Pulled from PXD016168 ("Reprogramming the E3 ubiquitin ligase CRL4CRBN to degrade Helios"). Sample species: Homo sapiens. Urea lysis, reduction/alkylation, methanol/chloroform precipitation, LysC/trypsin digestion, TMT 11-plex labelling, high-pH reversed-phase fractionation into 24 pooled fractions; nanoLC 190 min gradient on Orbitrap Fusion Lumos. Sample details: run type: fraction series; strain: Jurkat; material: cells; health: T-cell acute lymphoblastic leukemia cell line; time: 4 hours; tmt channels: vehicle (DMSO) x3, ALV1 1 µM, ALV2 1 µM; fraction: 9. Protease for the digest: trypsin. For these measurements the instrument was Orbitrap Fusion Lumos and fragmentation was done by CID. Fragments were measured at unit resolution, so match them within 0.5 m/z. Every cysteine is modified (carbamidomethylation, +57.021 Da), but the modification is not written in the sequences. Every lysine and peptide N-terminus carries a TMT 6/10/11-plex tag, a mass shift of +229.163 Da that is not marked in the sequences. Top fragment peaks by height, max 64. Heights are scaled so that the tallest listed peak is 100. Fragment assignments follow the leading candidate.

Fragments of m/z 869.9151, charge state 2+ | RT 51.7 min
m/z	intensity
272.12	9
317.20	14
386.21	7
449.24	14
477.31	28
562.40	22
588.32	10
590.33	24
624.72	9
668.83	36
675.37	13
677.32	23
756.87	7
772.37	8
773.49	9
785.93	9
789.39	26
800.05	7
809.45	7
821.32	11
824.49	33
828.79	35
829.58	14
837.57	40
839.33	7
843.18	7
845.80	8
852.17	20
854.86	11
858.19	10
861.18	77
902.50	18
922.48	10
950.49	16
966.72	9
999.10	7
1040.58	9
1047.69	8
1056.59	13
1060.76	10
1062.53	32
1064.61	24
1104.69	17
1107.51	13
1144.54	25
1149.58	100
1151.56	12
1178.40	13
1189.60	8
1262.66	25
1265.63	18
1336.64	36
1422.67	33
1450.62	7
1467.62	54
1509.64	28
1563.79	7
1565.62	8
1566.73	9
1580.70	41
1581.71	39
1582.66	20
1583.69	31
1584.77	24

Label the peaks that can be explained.
y2 +PR at 272.12 | y5 +NAM at 588.32 | y6 +S at 675.37 | y7 +N at 789.39 | y8 +L at 902.50 | y9 +C at 1062.53 | y10 +S at 1149.58 | y11 +I at 1262.66 | y12 +C at 1422.67 | b1 +S at 317.20 | b2 +C at 477.31 | b3 +I at 590.33 | b4 +S at 677.32 | b5 +C at 837.57 | b6 +L at 950.49 | b7 +N at 1064.61 | b8 +S at 1151.56 | b9 +N at 1265.63 | b10 +A at 1336.64 | b11 +M at 1467.62 | y7-NH3 at 772.37 | b7-NH3 at 1047.69 | b11-NH3 at 1450.62 | a2 at 449.24 | a3 at 562.40 | a5 at 809.45 | a6 at 922.48 | precursor-H2O++ at 861.18

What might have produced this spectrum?
SCISCLNSNAMPR
Est. probability: 0.99

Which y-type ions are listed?
y2, y5, y6, y7, y8, y9, y10, y11 and y12.

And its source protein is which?
Peptidyl-tRNA hydrolase (PTRH1, Q86Y79), residues 146 to 158.